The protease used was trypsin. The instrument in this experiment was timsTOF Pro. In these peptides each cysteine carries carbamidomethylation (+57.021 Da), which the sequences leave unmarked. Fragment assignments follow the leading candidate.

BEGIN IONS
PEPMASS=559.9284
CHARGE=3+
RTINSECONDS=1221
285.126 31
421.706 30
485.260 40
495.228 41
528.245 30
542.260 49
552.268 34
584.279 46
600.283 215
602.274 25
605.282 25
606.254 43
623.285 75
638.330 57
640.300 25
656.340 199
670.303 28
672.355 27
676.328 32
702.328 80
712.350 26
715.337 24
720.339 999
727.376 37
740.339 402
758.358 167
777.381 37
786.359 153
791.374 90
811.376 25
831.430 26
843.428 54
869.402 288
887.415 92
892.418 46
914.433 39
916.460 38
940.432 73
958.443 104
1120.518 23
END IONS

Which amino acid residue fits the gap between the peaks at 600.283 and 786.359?
With a residue mass of 186.079, tryptophan (W) matches the gap of 186.076.

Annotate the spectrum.
  495.228 y4+
  623.285 y5+
  720.339 y6+
  791.374 y7+
  892.418 y8+
  485.260 b4+
  600.283 b5+
  786.359 b6+
  887.415 b7+
  958.443 b8+
  528.245 b9++
  605.282 y5-H2O+
  606.254 y5-NH3+
  656.340 y6-CH4SO+
  702.328 y6-H2O+
  727.376 y7-CH4SO+
  869.402 b7-H2O+
  940.432 b8-H2O+

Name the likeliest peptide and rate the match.
HFTVDWTAPQSNM[Oxidation]K
Certainty: secure
Other contenders: none

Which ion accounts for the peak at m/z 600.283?
That peak, m/z 600.283, is b5+: the first 5 residues (HFTVD), charge 1+.

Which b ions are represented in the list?
b4, b5, b6, b7, b8 and b9.

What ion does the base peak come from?
The ion at m/z 720.339 is y6+, corresponding to the last 6 residues (PQSNMK), charge 1+.